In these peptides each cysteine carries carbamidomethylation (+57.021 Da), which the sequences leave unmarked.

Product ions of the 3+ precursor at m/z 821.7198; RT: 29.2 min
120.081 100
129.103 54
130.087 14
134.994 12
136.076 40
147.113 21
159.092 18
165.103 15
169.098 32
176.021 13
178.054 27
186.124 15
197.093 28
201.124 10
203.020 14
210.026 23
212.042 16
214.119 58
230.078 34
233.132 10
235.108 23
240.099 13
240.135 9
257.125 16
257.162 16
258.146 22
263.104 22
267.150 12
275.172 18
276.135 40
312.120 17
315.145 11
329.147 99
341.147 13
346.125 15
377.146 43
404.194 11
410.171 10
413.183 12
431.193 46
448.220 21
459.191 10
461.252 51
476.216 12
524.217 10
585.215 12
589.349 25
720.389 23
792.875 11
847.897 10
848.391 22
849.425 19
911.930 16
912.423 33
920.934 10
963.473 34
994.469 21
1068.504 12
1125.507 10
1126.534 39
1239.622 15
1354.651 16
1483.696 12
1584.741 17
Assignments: 120.081 = immonium F, 329.147 = b3, 214.119 = b2, 129.103 = y1-H2O, 461.252 = y3, 377.146 = internal NDF, 136.076 = immonium Y, 276.135 = internal FQ, 1126.534 = y8, 230.078 = internal ND, 963.473 = y7, 912.423 = y14-NH3^2, 197.093 = b2-NH3, 589.349 = y4, 720.389 = y5, 235.108 = internal DF-CO, 263.104 = internal DF, 258.146 = y2-NH3, 848.391 = y13-NH3^2, 994.469 = y15^2, 147.113 = y1, 448.220 = a4, 849.425 = y6, 275.172 = y2, 159.092 = immonium W, 1584.741 = y12, 312.120 = b3-NH3, 1354.651 = y10, 257.125 = internal QQ, 257.162 = y2-H2O, 911.930 = y14-H2O^2, 346.125 = internal TED, 1239.622 = y9, 186.124 = a2, 130.087 = y1-NH3, 476.216 = b4, 1483.696 = y11, 315.145 = internal WQ, 404.194 = internal FQQ, 792.875 = y12^2, 410.171 = internal DFF, 847.897 = y13-H2O^2, 459.191 = b4-NH3, 920.934 = y14^2, 524.217 = internal NDFF, 1125.507 = y17^2
Ranked matches:
- VNDFFQQTEDLYNEMKWQK [0.99]
Mods: none; Monoisotopic mass: 2462.1213 Da; Error: +6.6 ppm; Explained intensity: 80%; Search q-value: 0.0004; Source protein: Inositol 1,4,5-trisphosphate-gated calcium channel ITPR2 (Itpr2, Q9Z329); Location: 2193-2211; Organism: Mus musculus; Neutral mass: 2462.138 Da; Stretches of unproven order: V1-N2

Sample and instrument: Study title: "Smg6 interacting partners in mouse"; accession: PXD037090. The sample under study is from Mus musculus. Conditions of this sample: material: testis lysate; treatment: immunoprecipitation with anti-SMG7. Digested with trypsin. Measured on LTQ Orbitrap Elite (HCD).